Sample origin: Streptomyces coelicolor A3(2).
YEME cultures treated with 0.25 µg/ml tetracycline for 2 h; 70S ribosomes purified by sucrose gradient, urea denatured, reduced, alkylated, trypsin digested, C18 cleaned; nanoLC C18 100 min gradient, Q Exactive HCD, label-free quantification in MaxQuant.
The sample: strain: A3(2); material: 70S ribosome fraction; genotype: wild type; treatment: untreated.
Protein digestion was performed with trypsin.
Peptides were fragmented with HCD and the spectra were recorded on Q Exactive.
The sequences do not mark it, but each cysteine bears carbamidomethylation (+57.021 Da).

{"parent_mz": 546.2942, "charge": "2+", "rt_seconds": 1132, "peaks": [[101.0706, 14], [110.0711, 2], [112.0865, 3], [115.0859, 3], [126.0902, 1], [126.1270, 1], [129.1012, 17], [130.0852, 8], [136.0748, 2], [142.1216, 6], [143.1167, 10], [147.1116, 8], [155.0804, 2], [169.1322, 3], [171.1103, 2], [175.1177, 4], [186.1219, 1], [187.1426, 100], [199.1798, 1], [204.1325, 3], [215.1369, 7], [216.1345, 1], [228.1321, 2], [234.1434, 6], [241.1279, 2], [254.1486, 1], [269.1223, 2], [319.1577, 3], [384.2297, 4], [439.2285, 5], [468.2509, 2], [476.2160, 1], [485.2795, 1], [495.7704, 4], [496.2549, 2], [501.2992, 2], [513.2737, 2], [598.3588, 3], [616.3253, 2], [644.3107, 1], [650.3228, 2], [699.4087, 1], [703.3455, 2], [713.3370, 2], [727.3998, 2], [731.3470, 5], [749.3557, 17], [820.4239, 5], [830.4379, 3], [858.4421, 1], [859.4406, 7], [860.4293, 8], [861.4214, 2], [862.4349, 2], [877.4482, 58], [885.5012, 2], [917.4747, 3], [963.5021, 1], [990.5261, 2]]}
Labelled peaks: 147.1116 is y(1); 234.1434 is y(2); 650.3228 is y(5); 820.4239 is y(7); 877.4482 is y(8); 439.2285 is y(8)++; 990.5261 is y(9); 495.7704 is y(9)++; 215.1369 is b(2); 598.3588 is b(6); 727.3998 is b(7); 858.4421 is b(8); 129.1012 is y(1)-H2O; 130.0852 is y(1)-NH3; 216.1345 is y(2)-H2O; 476.2160 is y(4)-H2O; 859.4406 is y(8)-H2O; 860.4293 is y(8)-NH3; 254.1486 is b(3)-H2O; 187.1426 is a(2); 699.4087 is a(7); 143.1167 is LG-CO internal; 171.1103 is LG internal; 228.1321 is LGG internal; 384.2297 is GGIR internal; 112.0865 is immonium R-NH3
Ranking:
1. TLGGIREMSK | near certain
Modifications: none; Calculated monoisotopic mass: 1090.5805 Da; Precursor error: -6.1 ppm; Share of listed intensity explained: 72%; Cleavages seen: 8 of 9; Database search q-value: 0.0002; Source protein: Small ribosomal subunit protein uS2 (rpsB, O31212)